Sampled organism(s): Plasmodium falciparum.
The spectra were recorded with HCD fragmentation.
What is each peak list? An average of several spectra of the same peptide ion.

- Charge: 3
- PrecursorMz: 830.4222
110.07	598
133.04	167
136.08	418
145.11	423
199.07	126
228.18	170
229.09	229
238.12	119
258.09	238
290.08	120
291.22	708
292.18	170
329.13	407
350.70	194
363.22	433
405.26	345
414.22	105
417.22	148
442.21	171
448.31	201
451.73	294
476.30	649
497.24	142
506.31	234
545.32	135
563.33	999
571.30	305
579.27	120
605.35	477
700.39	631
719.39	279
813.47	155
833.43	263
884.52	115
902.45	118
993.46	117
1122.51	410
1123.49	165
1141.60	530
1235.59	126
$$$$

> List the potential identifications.
(+144.10)-FAIENNC(+57.02)EILPC(+57.02)ALHGTNK(+144.10) [0.99]

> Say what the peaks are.
| m/z | ion |
|---|---|
| 110.07 | immonium H |
| 133.04 | immonium C(cam) |
| 145.11 | tag ion |
| 229.09 | internal NN |
| 258.09 | internal PC(+57.02) |
| 290.08 | internal C(+57.02)E |
| 291.22 | y1 |
| 292.18 | b1 |
| 329.13 | internal PC(+57.02)A |
| 350.70 | y5(2+) |
| 363.22 | b2 |
| 405.26 | y2 |
| 442.21 | internal LPC(+57.02)A |
| 448.31 | a3 |
| 476.30 | b3 |
| 506.31 | y3 |
| 545.32 | y4-18 |
| 563.33 | y4 |
| 571.30 | y9(2+) |
| 579.27 | internal PC(+57.02)ALH |
| 605.35 | b4 |
| 700.39 | y5 |
| 719.39 | b5 |
| 813.47 | y6 |
| 833.43 | b6 |
| 884.52 | y7 |
| 993.46 | b7 |
| 1122.51 | b8 |
| 1123.49 | b8 iso1 |
| 1141.60 | y9 |
| 1235.59 | b9 |

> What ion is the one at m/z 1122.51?
The peak at m/z 1122.51 is the ion b8, which here means the first 8 residues (FAIENNCE), charge 1+.

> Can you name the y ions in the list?
y1, y2, y3, y4, y5, y6, y7 and y9.

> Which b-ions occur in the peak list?
b1, b2, b3, b4, b5, b6, b7, b8 and b9.